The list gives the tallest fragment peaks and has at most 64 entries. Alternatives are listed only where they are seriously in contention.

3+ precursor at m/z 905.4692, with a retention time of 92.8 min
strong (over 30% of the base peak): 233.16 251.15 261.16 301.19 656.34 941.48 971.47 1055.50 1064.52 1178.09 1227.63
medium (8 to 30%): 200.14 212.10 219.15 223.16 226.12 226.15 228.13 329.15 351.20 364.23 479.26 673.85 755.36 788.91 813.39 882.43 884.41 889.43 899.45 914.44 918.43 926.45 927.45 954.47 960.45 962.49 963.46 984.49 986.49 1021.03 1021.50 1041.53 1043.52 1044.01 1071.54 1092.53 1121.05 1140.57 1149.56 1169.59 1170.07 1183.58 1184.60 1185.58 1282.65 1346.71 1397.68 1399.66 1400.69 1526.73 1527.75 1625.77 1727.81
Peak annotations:
351.20: y3
479.26: y4
755.36: y6
918.43: y7
1055.50: y8
1183.58: y9
1282.65: y10
1397.68: y11
1526.73: y12
1625.77: y13
813.39: y13++
914.44: y15++
971.47: y16++
1064.52: y18++
1121.05: y19++
1149.56: y20++
1178.09: y21++
1227.63: y22++
261.16: b2
1140.57: y20-H2O++
1169.59: y21-NH3++
233.16: a2
899.45: precursor-H2O+++
228.13: internal GGL
Peptide candidates:
1. IFVGGLSVNTTVEDVKHYFEQFGK, very high, 99%
Modified residues: none | Molecular formula: C126H188N30O37 | Calculated monoisotopic mass: 2713.3752 Da | Cleavages seen: 17 of 23 | Protein's organism: Mus musculus | Observed mass: 2713.386 Da | Residues the ladder does not order: I1-F2, S7-V8, F19-E20, F22-K24

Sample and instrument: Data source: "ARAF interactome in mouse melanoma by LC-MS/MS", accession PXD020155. The sample was prepared from Mus musculus. Recorded for this sample: strain: NRAS-mutated mouse melanoma cells; material: cultured melanoma cells; medium: HAM F-12 with 10% fetal bovine serum; extract: anti-ARAF immunoprecipitation, on-bead tryptic digest. The protease used was trypsin. Data were collected with HCD fragmentation on Q Exactive HF-X.